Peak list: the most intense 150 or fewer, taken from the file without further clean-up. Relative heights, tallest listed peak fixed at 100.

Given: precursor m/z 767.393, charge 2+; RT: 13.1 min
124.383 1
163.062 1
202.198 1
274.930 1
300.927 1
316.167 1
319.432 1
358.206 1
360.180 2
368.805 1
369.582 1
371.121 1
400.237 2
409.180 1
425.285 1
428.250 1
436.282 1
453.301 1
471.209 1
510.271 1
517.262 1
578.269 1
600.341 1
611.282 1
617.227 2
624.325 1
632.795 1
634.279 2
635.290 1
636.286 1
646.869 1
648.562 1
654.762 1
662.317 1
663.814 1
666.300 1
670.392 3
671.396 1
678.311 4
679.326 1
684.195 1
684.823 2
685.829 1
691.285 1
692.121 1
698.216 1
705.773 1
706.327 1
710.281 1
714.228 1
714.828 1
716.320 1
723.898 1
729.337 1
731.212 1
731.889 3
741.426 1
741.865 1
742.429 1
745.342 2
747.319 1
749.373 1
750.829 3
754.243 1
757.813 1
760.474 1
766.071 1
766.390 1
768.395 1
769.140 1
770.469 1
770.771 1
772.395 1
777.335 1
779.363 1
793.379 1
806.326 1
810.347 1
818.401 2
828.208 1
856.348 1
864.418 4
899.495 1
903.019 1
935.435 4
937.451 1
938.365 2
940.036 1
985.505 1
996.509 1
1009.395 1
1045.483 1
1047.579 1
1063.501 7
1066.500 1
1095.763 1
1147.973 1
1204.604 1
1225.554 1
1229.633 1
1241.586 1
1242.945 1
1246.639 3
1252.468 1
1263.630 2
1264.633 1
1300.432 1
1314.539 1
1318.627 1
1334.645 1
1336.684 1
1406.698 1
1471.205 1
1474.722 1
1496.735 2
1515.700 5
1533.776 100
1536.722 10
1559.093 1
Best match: AKASIQAASAESSGQK
Estimated confidence: highly likely, 90%
Modified residues: none | Intensity explained: 14% | Backbone bonds with an ion: 10 of 15 | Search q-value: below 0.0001 | Source protein: Deoxynucleotidyltransferase terminal-interacting protein 2 (DNTTIP2, Q5QJE6) | Species: Homo sapiens | Neutral mass: 1532.771 Da | Order not shown by the fragments: E11-K16
Peak identities: 358.206 b4; 635.290 y6; 670.392 b7; 671.396 b7 M+1; 706.327 y7; 731.889 y15 2+; 741.426 b8; 742.429 b8 M+1; 793.379 y8; 864.418 y9; 899.495 b10; 935.435 y10; 1045.483 y11-H2O; 1063.501 y11; 1263.630 y13; 1264.633 y13 M+1; 1334.645 y14

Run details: The biological material was derived from Homo sapiens. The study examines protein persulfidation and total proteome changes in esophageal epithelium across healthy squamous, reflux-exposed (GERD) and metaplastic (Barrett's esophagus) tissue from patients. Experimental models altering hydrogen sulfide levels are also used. Experimental condition: material: esophageal biopsy. enzyme=trypsin. The measurements were made on timsTOF Pro 2.